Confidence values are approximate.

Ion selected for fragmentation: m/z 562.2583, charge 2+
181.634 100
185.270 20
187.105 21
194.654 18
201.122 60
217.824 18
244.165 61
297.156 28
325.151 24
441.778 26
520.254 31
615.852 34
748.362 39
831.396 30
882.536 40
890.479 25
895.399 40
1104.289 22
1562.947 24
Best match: DIM(ox)DIDVMR (90%)
Intensity explained: 26%
Protein match: Actin patches distal protein 1 (APD1, P38281)
Taxon: Saccharomyces cerevisiae
Measured neutral mass: 1122.502 Da
Fragment assignments: 201.12 a2+ | 895.40 y7+ | 748.36 y6+ | 520.25 y4+

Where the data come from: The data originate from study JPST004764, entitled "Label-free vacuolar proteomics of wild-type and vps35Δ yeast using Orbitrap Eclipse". This one is from Saccharomyces cerevisiae. Sample conditions: strain: BY4741; material: isolated vacuoles; genotype: vps35 deletion; time: stationary phase. Cleavage enzyme: trypsin. Fragment spectra were generated by HCD and measured on Orbitrap Eclipse.